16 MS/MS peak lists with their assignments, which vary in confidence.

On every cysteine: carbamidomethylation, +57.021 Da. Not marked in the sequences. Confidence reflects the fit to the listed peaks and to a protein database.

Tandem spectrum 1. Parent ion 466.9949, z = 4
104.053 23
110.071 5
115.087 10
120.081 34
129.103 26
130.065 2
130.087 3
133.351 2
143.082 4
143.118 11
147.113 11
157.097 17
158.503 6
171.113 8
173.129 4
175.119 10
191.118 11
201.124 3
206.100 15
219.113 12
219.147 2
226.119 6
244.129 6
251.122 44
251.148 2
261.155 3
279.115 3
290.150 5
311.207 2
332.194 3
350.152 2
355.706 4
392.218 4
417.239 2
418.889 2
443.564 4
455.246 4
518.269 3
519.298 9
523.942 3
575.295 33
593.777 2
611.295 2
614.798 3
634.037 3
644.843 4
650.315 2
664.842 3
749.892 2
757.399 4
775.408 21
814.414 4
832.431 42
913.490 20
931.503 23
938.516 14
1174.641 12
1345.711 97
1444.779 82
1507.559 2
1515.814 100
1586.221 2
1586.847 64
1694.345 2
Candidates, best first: {"MFAAVGNHVVELHRER": "confident"}
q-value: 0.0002; Residues whose order the peaks leave open: M1-F2, V10-E11, L12-E15
Identified fragments:
* 175.119 = y_1+
* 355.706 = y_5++
* 938.516 = y_7+
* 519.298 = y_8++
* 1174.641 = y_9+
* 392.218 = y_9+++
* 644.843 = y_10++
* 1345.711 = y_11+
* 1444.779 = y_12+
* 1515.814 = y_13+
* 1586.847 = y_14+
* 279.115 = b_2+
* 350.152 = b_3+
* 664.842 = y_11-NH3++
* 749.892 = y_13-NH3++
* 251.122 = a_2+
* 115.087 = int AA-CO
* 129.103 = int VG-CO
* 143.082 = int AA
* 143.118 = int AV-CO
* 157.097 = int VG
* 171.113 = int AV
* 191.118 = int FA-CO
* 219.113 = int FA
* 251.148 = int LH
* 290.150 = int FAA
* 104.053 = imm M
* 110.071 = imm H
* 120.081 = imm F

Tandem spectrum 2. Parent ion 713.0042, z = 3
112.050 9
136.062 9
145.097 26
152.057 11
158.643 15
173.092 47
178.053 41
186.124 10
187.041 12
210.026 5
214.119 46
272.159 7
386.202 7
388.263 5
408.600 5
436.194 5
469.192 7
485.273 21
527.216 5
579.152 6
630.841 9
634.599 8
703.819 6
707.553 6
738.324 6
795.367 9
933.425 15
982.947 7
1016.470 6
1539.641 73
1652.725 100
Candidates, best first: {"TAVNVIGYTDSTGGHDLNM(ox)R": "probable"}
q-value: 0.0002; Residues whose order the peaks leave open: T1-A2, G7-S11, T12-L17, N18-R20
Identified fragments:
* 436.194 = y_3+
* 1016.470 = y_9+
* 1539.641 = y_14+
* 1652.725 = y_15+
* 933.425 = y_17++
* 982.947 = y_18++
* 173.092 = b_2+
* 272.159 = b_3+
* 386.202 = b_4+
* 485.273 = b_5+
* 145.097 = a_2+
* 186.124 = int VN-CO
* 214.119 = int VN

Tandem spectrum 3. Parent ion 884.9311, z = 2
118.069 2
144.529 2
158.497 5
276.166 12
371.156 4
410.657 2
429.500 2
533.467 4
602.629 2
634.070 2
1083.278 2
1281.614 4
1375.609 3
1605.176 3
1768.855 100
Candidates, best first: {"AESTVTADSKLTSSDTR": "possible"}
Identified fragments:
* 276.166 = y_2+
* 1281.614 = y_12+
* 371.156 = b_4-H2O+
* 1768.855 = precursor+

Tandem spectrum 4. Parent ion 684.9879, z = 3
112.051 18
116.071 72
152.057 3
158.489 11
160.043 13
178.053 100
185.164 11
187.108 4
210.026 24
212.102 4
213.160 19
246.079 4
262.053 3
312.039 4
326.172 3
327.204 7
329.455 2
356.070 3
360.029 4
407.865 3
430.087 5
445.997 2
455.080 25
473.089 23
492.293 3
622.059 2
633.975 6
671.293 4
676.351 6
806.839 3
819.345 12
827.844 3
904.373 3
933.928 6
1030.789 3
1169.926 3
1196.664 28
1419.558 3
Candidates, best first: {"IVNPEVTDKNHDESSNSAP": "possible"}
Identified fragments:
* 116.071 = y_1+
* 187.108 = y_2+
* 213.160 = b_2+
* 327.204 = b_3+
* 933.928 = b_17++
* 806.839 = y_15-NH3++
* 185.164 = a_2+
* 326.172 = int PEV

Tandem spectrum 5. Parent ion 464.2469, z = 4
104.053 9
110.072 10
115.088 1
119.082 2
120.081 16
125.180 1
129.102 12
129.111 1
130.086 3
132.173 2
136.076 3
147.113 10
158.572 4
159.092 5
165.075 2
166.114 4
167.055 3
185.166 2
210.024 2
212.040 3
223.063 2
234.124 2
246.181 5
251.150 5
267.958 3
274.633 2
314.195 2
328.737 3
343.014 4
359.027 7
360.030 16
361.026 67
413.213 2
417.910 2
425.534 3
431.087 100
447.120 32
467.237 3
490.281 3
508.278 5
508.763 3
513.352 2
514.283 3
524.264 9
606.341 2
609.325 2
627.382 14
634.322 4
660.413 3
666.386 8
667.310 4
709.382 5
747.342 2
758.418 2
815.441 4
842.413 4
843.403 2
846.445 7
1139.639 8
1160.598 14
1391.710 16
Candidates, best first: {"VLHSAWLNSHYQTGLK": "probable"}
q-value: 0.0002; Residues whose order the peaks leave open: V1-A5, Y11-L15
Identified fragments:
* 147.113 = y_1+
* 709.382 = y_6+
* 846.445 = y_7+
* 467.237 = y_8++
* 524.264 = y_9++
* 1160.598 = y_10+
* 508.278 = b_5+
* 129.102 = y_1-H2O+
* 130.086 = y_1-NH3+
* 490.281 = b_5-H2O+
* 185.166 = a_2+
* 110.072 = imm H
* 136.076 = imm Y
* 159.092 = imm W

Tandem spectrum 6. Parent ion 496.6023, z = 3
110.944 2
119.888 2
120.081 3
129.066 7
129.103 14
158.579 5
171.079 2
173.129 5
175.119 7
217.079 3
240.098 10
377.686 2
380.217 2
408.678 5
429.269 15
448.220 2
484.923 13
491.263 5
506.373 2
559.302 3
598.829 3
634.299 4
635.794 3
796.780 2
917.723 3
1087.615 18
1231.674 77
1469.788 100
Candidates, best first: {"QQGSTESVLNLRR": "probable"}
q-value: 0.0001; Residues whose order the peaks leave open: G3-S4, T5-E6, S7-R12
Identified fragments:
* 175.119 = y_1+
* 429.269 = y_7++
* 1087.615 = y_9+
* 1231.674 = y_11+
* 240.098 = b_2-NH3+

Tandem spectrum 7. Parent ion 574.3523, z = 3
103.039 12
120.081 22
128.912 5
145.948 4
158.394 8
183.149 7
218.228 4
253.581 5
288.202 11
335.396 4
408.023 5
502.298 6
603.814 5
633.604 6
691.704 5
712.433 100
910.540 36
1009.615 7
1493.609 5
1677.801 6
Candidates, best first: {"GVTNLRGVIVPIVDLR": "probable"}
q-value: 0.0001; Residues whose order the peaks leave open: G1-I9, P11-I12, V13-D14, L15-R16
Identified fragments:
* 288.202 = y_2+
* 502.298 = y_4+
* 712.433 = y_6+
* 910.540 = b_9+
* 1009.615 = b_10+

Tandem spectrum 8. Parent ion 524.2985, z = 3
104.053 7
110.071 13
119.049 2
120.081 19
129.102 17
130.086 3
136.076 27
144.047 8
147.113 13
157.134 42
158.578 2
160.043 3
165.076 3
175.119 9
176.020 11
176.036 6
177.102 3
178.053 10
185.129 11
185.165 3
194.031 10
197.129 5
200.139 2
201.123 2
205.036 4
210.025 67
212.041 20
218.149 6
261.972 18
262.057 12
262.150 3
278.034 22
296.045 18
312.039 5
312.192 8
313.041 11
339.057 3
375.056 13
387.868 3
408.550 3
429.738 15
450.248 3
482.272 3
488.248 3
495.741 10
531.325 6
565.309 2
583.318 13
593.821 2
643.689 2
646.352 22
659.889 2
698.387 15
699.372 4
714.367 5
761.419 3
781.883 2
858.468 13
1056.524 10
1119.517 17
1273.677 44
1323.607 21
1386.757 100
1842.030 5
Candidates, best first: {"AIISGRGDEVIELAK": "probable"}
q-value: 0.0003; Residues whose order the peaks leave open: A1-I2, R6-L13
Identified fragments:
* 147.113 = y_1+
* 218.149 = y_2+
* 565.309 = y_10++
* 593.821 = y_11++
* 1273.677 = y_12+
* 1386.757 = y_13+
* 185.129 = b_2+
* 129.102 = y_1-H2O+
* 130.086 = y_1-NH3+
* 200.139 = y_2-H2O+
* 201.123 = y_2-NH3+
* 157.134 = a_2+

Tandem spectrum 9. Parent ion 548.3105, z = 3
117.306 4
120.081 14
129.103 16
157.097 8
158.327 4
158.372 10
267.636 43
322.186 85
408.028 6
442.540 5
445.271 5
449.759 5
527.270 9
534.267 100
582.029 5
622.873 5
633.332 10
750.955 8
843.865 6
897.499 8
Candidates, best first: {"SPQIKIETLVPDFR": "probable"}
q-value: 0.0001; Residues whose order the peaks leave open: S1-T8, P11-D12, F13-R14
Identified fragments:
* 322.186 = y_2+
* 534.267 = y_4+
* 267.636 = y_4++
* 633.332 = y_5+
* 897.499 = b_8+
* 157.097 = a_2+
* 120.081 = imm F

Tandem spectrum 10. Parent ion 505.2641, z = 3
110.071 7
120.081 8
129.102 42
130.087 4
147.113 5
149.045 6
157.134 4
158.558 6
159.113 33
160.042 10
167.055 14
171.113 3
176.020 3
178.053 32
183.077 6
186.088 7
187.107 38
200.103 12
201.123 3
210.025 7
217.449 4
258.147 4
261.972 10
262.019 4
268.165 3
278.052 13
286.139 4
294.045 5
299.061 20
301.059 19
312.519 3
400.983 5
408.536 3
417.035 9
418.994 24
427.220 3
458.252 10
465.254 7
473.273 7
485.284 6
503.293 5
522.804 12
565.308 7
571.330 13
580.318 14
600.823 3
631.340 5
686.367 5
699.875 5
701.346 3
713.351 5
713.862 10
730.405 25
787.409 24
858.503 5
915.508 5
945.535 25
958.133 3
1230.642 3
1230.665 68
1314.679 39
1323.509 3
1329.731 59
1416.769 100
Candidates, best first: {"AQNADVKTDIPRW": "probable"}
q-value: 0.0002; Residues whose order the peaks leave open: A1-Q2, D5-V6, P11-W13
Identified fragments:
* 458.252 = y_3+
* 571.330 = y_4+
* 686.367 = y_5+
* 787.409 = y_6+
* 915.508 = y_7+
* 565.308 = y_9++
* 600.823 = y_10++
* 1314.679 = y_11+
* 200.103 = b_2+
* 713.351 = y_12-NH3++
* 183.077 = b_2-NH3+

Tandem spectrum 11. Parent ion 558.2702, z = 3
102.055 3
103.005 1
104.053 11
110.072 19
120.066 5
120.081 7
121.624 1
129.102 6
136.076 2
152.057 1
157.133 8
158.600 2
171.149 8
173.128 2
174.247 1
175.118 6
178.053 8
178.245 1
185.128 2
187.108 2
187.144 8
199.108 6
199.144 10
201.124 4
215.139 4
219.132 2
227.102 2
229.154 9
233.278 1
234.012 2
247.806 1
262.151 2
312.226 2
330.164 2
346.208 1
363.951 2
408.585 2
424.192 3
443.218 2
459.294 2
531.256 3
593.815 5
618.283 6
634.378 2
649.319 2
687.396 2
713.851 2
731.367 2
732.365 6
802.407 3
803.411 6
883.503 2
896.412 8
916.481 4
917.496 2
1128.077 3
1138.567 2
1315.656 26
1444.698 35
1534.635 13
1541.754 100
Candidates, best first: {"MPEEVEELEQQRR": "probable"}
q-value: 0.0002; Residues whose order the peaks leave open: V5-R12
Identified fragments:
* 175.118 = y_1+
* 593.815 = y_9++
* 1315.656 = y_10+
* 1444.698 = y_11+
* 1541.754 = y_12+
* 713.851 = y_11-H2O++
* 199.108 = int PE-CO
* 227.102 = int PE
* 102.055 = imm E
* 104.053 = imm M

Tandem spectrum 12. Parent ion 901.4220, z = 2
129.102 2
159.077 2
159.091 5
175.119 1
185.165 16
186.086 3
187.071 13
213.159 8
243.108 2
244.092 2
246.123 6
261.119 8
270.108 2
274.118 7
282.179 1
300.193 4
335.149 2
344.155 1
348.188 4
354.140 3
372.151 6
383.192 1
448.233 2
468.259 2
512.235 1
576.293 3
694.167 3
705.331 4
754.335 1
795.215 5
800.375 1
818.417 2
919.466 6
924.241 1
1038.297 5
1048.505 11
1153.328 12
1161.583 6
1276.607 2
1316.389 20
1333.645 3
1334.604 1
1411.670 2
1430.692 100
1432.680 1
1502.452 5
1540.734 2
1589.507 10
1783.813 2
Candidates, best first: {"GEGQPGDIETLEQLCR": "confident"}
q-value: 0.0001; Residues whose order the peaks leave open: G1-E2
Identified fragments:
* 175.119 = y_1+
* 335.149 = y_2+
* 448.233 = y_3+
* 576.293 = y_4+
* 705.331 = y_5+
* 818.417 = y_6+
* 919.466 = y_7+
* 1048.505 = y_8+
* 1161.583 = y_9+
* 1276.607 = y_10+
* 1333.645 = y_11+
* 1430.692 = y_12+
* 187.071 = b_2+
* 244.092 = b_3+
* 372.151 = b_4+
* 754.335 = b_8+
* 1540.734 = y_13-H2O+
* 354.140 = b_4-H2O+
* 159.077 = a_2+
* 344.155 = a_4+
* 186.086 = int GQ
* 270.108 = int PGD
* 383.192 = int PGDI
* 512.235 = int PGDIE

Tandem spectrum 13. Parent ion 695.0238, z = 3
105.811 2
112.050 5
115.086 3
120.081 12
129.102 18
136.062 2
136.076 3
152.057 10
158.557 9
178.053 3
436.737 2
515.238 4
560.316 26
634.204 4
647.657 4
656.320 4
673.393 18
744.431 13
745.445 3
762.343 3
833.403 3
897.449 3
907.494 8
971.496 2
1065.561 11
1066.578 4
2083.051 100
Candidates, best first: {"AAFKNDDQKSAYALGASLGR": "probable"}
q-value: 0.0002; Residues whose order the peaks leave open: N5-D7, Q8-K9, S10-A11, G15-R20
Identified fragments:
* 560.316 = y_6+
* 673.393 = y_7+
* 744.431 = y_8+
* 907.494 = y_9+
* 1065.561 = y_11+
* 833.403 = y_16++
* 897.449 = y_17++
* 647.657 = y_18+++
* 762.343 = b_7+
* 115.086 = a_2+
* 2083.051 = precursor+
* 120.081 = imm F
* 136.076 = imm Y

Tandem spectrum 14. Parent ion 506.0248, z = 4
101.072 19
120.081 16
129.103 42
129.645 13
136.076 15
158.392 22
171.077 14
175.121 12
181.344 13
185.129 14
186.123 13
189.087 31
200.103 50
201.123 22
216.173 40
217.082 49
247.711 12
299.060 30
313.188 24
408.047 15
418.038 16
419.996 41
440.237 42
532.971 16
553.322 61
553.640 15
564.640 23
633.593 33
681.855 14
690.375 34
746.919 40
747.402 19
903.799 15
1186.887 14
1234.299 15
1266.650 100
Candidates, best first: {"TDIAQLLGKDADNLLQHR": "probable"}
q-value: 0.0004; Residues whose order the peaks leave open: T1-D2, A4-Q5, G8-L14, Q16-H17
Identified fragments:
* 175.121 = y_1+
* 440.237 = y_3+
* 553.322 = y_4+
* 1266.650 = y_11+
* 690.375 = y_12++
* 746.919 = y_13++
* 564.640 = y_15+++
* 217.082 = b_2+
* 681.855 = y_12-NH3++
* 189.087 = a_2+
* 185.129 = int IA
* 186.123 = int GK
* 200.103 = int AQ
* 313.188 = int IAQ
* 101.072 = imm Q

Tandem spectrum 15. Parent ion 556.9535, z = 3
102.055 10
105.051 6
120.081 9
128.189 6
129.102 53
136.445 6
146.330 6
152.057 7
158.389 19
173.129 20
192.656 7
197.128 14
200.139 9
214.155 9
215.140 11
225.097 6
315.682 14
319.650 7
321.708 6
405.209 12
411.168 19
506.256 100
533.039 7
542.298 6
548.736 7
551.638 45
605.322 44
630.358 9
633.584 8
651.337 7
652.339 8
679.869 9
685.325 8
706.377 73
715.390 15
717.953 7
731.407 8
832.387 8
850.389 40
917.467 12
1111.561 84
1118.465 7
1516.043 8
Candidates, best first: {"EAKGFTSEITVTSNGK": "probable"}
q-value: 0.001; Residues whose order the peaks leave open: E1-E8, S13-K16
Identified fragments:
* 405.209 = y_4+
* 506.256 = y_5+
* 605.322 = y_6+
* 706.377 = y_7+
* 850.389 = b_8+
* 129.102 = y_1-H2O+
* 832.387 = b_8-H2O+
* 102.055 = a_1+
* 120.081 = imm F

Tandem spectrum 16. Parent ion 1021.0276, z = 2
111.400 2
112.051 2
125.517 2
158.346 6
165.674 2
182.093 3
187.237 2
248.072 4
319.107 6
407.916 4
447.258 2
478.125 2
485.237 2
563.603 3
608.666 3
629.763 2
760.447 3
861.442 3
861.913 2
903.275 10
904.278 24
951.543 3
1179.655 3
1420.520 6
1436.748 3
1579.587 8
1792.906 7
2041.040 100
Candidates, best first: {"FTAEGVQEIDYKDIATLK": "probable"}
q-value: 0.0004; Residues whose order the peaks leave open: F1-T2, E4-V6, Q7-E8, I9-D10, Y11-K18
Identified fragments:
* 951.543 = y_8+
* 1179.655 = y_10+
* 1436.748 = y_12+
* 861.442 = y_15++
* 1792.906 = y_16+
* 2041.040 = precursor+

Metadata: Source organism: Escherichia coli. Minicells purified and lysed; anti-GFP pull-down of MS2-GFP-bound mRNA-protein complexes; on-bead trypsin digestion, C18 stage tips; nano-UPLC (Easy-nLC1000) 240-min gradient on Q Exactive Plus, HCD; MaxQuant/Perseus analysis. The proteins underwent trypsin digestion. MS instrument: Q Exactive Plus. Fragment m/z values are singly charged equivalents where a charge could be assigned, and as recorded otherwise.